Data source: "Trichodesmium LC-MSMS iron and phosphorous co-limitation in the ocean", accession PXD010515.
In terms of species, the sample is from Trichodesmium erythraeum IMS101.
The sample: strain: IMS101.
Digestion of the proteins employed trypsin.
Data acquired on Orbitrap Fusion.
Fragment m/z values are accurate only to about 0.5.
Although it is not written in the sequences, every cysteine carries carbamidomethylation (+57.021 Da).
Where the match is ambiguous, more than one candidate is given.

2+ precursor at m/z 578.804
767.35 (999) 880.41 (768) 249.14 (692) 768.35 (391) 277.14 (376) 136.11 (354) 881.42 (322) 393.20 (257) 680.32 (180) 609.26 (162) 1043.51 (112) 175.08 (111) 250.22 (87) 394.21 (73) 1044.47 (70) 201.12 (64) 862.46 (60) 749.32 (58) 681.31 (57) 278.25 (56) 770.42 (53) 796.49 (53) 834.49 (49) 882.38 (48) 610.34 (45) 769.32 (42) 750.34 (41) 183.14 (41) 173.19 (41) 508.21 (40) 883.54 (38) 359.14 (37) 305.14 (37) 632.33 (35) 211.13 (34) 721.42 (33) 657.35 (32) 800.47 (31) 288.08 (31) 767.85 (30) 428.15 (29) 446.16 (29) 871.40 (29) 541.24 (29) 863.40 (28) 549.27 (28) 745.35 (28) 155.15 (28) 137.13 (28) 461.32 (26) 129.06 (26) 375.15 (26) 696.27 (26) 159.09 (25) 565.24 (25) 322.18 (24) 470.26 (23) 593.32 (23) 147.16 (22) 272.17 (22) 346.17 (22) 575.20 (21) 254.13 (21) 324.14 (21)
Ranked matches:
#1 LYISATDAFR: high
PTMs: none
Calculated monoisotopic mass: 1155.5924 Da
Cleavages seen: 9 of 9
Protein: Isoleucine--tRNA ligase (ileS, Q10YK7)
Residues: 754-763
Order not fixed by the main ion series: none
Marked peaks:
Imm-Y 136.11
y1 175.08
a2 249.14
b2 277.14
y2 322.18
y3 393.20
y3 13C 394.21
y4 508.21
y5 609.26
y5 13C 610.34
y6 680.32
y6 13C 681.31
y7-H2O 749.32
y7 767.35
y8-H2O 862.46
y8 880.41
y8 13C 881.42
y9 1043.51
y9 13C 1044.47